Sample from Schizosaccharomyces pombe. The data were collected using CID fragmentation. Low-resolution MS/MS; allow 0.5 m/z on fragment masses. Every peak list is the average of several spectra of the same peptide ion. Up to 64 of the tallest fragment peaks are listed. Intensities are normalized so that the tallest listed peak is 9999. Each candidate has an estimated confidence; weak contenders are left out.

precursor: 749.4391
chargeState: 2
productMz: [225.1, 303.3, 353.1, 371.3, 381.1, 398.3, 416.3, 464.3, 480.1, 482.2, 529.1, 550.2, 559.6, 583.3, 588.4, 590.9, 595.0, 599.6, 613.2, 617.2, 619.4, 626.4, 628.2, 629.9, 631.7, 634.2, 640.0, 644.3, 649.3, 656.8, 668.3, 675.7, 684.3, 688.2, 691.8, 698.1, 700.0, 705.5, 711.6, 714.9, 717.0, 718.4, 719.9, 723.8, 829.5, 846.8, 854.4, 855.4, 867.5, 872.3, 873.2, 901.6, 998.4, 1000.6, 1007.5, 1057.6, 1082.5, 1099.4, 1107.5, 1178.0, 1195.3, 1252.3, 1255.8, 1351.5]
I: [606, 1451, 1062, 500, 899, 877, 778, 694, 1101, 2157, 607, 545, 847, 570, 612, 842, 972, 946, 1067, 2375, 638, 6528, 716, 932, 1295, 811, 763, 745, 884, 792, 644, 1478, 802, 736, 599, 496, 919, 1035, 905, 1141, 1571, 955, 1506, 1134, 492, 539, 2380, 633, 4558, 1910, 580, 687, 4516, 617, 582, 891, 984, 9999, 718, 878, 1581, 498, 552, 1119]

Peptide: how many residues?
It contains 14 residues.

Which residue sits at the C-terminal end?
K, lysine.

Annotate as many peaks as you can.
225.1  b2-18
303.3  y3
371.3  a4
381.1  b4-18
398.3  y4-18
416.3  y4
482.2  b5-18
529.1  y5
550.2  y10^2+
590.9  y11-18^2+
613.2  b6-18
619.4  y12-18^2+
626.4  y6
628.2  y12^2+
854.4  b8-18
867.5  y8
872.3  b8
873.2  b8 isotope
998.4  y9
1082.5  b10
1099.4  y10
1255.8  y12
1351.5  b13

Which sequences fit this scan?
ELGVTMQLPIIGVK
Match probability: 99%
Lower-ranked matches: none found